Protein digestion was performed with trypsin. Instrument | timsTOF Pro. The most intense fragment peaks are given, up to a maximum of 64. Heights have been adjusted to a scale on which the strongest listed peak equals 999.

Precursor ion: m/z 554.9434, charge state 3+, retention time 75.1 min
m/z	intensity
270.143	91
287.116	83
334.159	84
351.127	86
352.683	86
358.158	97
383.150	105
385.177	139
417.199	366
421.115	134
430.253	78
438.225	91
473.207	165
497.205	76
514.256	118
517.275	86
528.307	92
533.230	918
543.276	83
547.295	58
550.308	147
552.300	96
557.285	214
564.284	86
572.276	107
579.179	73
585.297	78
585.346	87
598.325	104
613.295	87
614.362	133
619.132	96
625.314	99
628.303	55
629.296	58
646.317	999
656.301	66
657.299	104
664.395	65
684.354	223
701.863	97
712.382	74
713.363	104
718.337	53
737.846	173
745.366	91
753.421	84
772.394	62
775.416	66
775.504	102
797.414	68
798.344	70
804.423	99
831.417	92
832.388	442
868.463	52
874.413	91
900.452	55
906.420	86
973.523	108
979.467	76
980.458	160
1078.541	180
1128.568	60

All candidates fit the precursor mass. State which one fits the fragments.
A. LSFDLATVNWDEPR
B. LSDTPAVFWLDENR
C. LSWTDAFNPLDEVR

Answer: B

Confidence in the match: 99%
Marked peaks:
270.143 → int TPA
417.199 → b4
514.256 → b5
533.230 → y4
585.297 → b6
628.303 → y5-H2O
629.296 → y5-NH3
646.317 → y5
684.354 → b7
831.417 → b8
832.388 → y6
979.467 → y7
1078.541 → y8